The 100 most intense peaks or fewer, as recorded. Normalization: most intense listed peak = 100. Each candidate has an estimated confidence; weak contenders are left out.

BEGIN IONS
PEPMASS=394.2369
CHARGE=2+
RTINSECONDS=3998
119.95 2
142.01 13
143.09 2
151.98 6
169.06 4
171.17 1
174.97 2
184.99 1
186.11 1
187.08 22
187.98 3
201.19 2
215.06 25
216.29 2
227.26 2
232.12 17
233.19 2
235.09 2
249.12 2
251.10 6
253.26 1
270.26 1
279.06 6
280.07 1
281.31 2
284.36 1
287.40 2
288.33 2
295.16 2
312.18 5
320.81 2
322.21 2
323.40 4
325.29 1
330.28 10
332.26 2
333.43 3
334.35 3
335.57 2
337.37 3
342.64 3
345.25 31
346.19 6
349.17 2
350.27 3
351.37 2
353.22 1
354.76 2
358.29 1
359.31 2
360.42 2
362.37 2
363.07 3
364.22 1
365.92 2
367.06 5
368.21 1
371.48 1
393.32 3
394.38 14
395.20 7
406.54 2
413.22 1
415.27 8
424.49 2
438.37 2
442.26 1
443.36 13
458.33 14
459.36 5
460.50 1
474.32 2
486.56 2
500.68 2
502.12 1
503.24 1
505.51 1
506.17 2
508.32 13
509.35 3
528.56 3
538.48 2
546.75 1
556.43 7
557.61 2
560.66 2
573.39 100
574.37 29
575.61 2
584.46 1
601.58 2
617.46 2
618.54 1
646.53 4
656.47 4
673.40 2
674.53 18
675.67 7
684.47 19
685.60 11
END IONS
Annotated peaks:
y2	232.12
y3	345.25
y4	458.33
y5	573.39
y6	674.53
b3	330.28
b4	443.36
y6-H2O	656.47
b3-H2O	312.18
b5-H2O	538.48
a2	187.08
a4	415.27
b2 or y2-NH3	215.06
y4 13C	459.36
y5 13C	574.37
y6 13C	675.67
Top hit: LTDILGR
How sure: low
Runners-up: ITDLLGR [low]
Neutral mass: 786.459 Da

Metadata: Organisms in this study: Triticum aestivum and [Pennisetum] glaucum subsp. monodii. The sample: extract: total protein, SDS-PAGE pre-fractionated, in-gel tryptic digest. Proteins were subjected to digestion with trypsin. Instrument and fragmentation method: LTQ Orbitrap Elite, CID. Fragment masses are of low resolution, good to about 0.5 m/z.